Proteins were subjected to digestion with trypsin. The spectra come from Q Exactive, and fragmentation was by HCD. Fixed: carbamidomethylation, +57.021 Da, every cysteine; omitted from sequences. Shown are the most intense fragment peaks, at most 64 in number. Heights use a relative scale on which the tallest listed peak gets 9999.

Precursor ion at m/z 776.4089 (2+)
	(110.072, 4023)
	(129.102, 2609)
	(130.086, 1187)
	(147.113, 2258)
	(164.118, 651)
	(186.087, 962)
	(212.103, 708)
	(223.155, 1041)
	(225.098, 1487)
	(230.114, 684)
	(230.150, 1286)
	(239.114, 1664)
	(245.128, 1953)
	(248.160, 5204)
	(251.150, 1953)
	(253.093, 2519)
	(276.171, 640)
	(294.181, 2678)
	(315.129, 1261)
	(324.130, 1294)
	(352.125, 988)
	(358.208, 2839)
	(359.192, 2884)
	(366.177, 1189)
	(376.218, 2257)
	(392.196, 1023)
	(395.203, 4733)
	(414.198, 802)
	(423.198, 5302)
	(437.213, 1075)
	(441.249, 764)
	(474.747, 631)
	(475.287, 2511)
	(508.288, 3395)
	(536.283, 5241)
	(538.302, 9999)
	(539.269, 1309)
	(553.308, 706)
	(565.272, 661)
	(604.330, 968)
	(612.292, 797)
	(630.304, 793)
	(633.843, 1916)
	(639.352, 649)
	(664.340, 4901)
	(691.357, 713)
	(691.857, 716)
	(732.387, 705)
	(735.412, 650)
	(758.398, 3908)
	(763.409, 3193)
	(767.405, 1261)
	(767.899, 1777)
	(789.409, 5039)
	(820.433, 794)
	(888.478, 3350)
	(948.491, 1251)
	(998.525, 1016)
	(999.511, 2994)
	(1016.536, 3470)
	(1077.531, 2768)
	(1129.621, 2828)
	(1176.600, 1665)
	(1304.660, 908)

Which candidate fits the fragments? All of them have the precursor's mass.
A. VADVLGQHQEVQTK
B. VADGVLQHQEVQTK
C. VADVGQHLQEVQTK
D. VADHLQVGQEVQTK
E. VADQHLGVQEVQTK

Candidate D, VADHLQVGQEVQTK.

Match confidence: very strong
Fragment assignments: 110.072: immonium H; 129.102: y1-H2O; 130.086: y1-NH3; 147.113: y1; 186.087: int. GQ; 212.103: int. QT-H2O; 223.155: int. HL-CO; 225.098: int. DH-CO; 230.114: int. QT; 230.150: y2-H2O; 248.160: y2; 251.150: int. HL; 253.093: int. DH; 315.129: int. GQE; 324.130: int. ADH; 358.208: y3-H2O; 359.192: y3-NH3; 366.177: int. DHL; 376.218: y3; 395.203: a4; 414.198: int. VGQE; 423.198: b4; 437.213: int. ADHL; 474.747: b9^2; 475.287: y4; 508.288: a5; 536.283: b5; 539.269: b10^2; 604.330: y5; 633.843: y11^2; 664.340: b6; 691.357: y12^2; 691.857: y12^2 M+1; 732.387: y6; 735.412: a7; 763.409: b7; 767.405: precursor-H2O^2; 767.899: precursor-NH3^2; 789.409: y7; 820.433: b8; 888.478: y8; 948.491: b9; 998.525: y9-H2O; 999.511: y9-NH3; 1016.536: y9; 1077.531: b10; 1129.621: y10; 1176.600: b11; 1304.660: b12